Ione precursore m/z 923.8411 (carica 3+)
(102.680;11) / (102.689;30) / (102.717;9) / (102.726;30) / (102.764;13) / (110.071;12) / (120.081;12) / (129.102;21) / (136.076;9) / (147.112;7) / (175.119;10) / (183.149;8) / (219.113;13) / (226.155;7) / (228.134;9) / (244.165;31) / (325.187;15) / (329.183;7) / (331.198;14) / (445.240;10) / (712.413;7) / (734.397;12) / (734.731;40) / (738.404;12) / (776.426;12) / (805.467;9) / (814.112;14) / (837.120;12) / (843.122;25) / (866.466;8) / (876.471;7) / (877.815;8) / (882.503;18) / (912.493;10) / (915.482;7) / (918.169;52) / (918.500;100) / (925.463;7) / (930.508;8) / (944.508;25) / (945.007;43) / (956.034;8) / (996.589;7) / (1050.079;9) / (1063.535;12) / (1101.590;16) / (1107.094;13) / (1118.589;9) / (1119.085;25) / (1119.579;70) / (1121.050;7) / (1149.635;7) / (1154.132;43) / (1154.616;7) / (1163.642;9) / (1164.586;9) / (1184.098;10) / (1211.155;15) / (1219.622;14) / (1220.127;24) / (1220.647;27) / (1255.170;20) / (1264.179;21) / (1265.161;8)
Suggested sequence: VGAIIDGLRERIEEAAGHPLNLNSPK
Match confidence: 0.90
Chemical formula: C120H201N37O38; Calculated mass: 2768.4933 Da; Cleavages seen: 7 of 25; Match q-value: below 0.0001; Protein: DNA polymerase I (polA, B2UNN5); Protein's organism: Akkermansia muciniphila; Observed mass: 2768.501 Da
Assigned peaks:
110.071,immonium H
129.102,a2+
147.112,y1+
226.155,y2-H2O+
228.134,b3+
244.165,y2+
325.187,int PLN
331.198,y3+
445.240,y4+
776.426,b14++
882.503,y8+
918.169,precursor-NH3+++
918.500,precursor-NH3+++ isotope
944.508,b18++
945.007,b18++ isotope
1154.132,b22-H2O++
1154.616,b22-NH3++
1163.642,b11-NH3+
1211.155,b23-H2O++
1255.170,b24-NH3++

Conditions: The specimen is from Akkermansia muciniphila ATCC BAA-835. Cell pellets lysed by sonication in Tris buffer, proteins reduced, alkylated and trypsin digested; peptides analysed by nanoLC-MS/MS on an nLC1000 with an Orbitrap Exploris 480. The sample: strain: MucT (ATCC BAA-835); material: cells; medium: basal medium; treatment: vehicle control; time: 21 h. Peptides were generated by digestion with trypsin. Spectra were acquired by HCD fragmentation; the instrument was Orbitrap Exploris 480.